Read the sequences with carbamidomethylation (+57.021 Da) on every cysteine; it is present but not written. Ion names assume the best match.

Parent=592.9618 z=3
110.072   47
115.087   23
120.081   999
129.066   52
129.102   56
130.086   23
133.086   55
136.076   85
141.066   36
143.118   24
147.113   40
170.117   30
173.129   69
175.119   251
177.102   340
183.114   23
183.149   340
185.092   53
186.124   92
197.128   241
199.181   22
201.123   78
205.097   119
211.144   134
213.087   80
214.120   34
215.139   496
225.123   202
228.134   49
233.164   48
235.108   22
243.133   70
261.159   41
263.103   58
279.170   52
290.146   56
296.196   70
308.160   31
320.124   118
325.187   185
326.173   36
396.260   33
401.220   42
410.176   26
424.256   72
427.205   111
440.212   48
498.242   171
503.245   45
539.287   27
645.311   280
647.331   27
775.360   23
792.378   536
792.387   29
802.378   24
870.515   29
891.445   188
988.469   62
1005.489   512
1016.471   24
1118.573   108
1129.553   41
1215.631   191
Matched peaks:
y1 175.119
y2 290.146
y3 427.205
y4 498.242
y5 645.311
y6 792.378
y7 891.445
y8 1005.489
y8++ 503.245
y9 1118.573
y10 1215.631
b2 243.133
y3-NH3 410.176
y8-NH3 988.469
b2-H2O 225.123
a2 215.139
int. GF-CO 177.102
int. PI-CO 183.149
int. DP-CO 185.092
int. NV-CO 186.124
int. GF 205.097
int. PI 211.144
int. DP 213.087
int. NV 214.120
int. IN 228.134
int. FD-CO 235.108
int. FD 263.103
int. GFD 320.124
int. PIN 325.187
int. DPI 326.173
int. PINV 424.256
int. DPIN 440.212
H immonium 110.072
F immonium 120.081
Peptide: ELGFDPINVFFAHDR, probability 99%
Mods: none
Calculated monoisotopic mass: 1775.8631 Da
Precursor error: +0.3 ppm
Order not fixed by the main ion series: E1-L2, G3-D5

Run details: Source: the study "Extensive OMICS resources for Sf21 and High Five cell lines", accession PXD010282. Species in the dataset: Spodoptera frugiperda and Trichoplusia ni. Sample details: strain: Sf21; material: cells; extract: tryptic peptides, high pH reversed-phase prefractionated; method: MaxQuant Andromeda peak list, HCD FTMS. Proteolytic enzyme: trypsin. Note that fragments of known charge are reported as if singly charged.